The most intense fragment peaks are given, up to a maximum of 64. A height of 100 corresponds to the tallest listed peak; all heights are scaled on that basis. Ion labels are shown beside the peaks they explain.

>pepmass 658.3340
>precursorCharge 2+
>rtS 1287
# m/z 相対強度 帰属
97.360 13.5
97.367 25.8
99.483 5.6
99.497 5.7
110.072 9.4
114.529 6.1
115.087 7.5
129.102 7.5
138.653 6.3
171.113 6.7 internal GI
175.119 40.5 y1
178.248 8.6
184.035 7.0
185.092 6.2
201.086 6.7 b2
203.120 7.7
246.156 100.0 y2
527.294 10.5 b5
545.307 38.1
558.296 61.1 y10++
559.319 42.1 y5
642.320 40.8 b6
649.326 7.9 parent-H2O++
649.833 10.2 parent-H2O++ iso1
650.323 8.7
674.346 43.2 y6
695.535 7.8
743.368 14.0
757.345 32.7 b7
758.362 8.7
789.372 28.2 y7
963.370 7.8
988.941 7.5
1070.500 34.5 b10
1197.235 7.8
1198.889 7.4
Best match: AEGIRN(deam)DLAEAR, 99%
Explained intensity: 67%
Bonds covered: 6 of 11
Protein match: ATP synthase subunit b (atpF, A1B616)
Position in protein: 60-71
Species: Paracoccus denitrificans
Precursor neutral mass: 1314.653 Da

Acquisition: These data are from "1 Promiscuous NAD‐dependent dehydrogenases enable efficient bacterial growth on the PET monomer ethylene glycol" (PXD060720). Derived from Paracoccus denitrificans SD1. Recorded for this sample: material: cells. The digestion used trypsin. The spectra come from Orbitrap Exploris 480, and fragmentation was by HCD.